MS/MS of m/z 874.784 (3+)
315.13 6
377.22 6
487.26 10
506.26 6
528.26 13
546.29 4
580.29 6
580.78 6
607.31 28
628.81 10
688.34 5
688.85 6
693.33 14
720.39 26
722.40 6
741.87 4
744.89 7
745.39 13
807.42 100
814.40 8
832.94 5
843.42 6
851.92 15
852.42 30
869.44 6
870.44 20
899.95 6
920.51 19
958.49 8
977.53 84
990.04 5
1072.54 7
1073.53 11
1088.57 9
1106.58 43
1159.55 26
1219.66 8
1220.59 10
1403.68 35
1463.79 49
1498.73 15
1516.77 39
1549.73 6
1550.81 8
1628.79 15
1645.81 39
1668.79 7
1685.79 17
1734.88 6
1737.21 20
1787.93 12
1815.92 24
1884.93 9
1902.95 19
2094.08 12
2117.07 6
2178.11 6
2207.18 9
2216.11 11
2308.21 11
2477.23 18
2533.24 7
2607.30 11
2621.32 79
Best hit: ANETLDKVSNSPFLEGISITEMVK 0.99
Modified residues: none
Matched intensity: 76%
Bond coverage: 17 of 23
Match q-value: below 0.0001
Source protein: UspA domain protein (Fjoh_1627, A5FJF6)
Measured neutral mass: 2621.330 Da
Stretches of unproven order: A1-E3, K7-S9, M22-K24
Annotation:
315.13 b3
377.22 y3
487.26 int(PFLE)
506.26 y4
528.26 b10-NH3(2+)
580.29 b11(2+)
607.31 y5
628.81 b12(2+)
693.33 b13-H2O(2+)
720.39 y6
807.42 y7
814.40 b15-H2O(2+)
832.94 y15(2+)
843.42 b16-NH3(2+)
851.92 b16(2+)
852.42 b16(2+) M+1
899.95 b17-NH3(2+)
920.51 y8
958.49 b9
977.53 y9
990.04 y18(2+)
1072.54 b10
1088.57 y10-H2O
1106.58 y10
1159.55 b11
1219.66 y11
1403.68 b13
1463.79 y13
1498.73 b14-H2O
1516.77 b14
1550.81 y14
1628.79 b15-NH3
1645.81 b15
1685.79 b16-NH3
1734.88 y16-NH3
1787.93 a17
1815.92 b17
1884.93 b18-H2O
1902.95 b18
2094.08 y19
2117.07 b20
2207.18 y20
2308.21 y21
2533.24 y23-H2O

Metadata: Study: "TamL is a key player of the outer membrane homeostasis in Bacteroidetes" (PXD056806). Species of origin: Flavobacterium johnsoniae. Recorded for this sample: medium: CYE medium. Proteins were cut into peptides with trypsin. Acquisition was done on timsTOF Pro.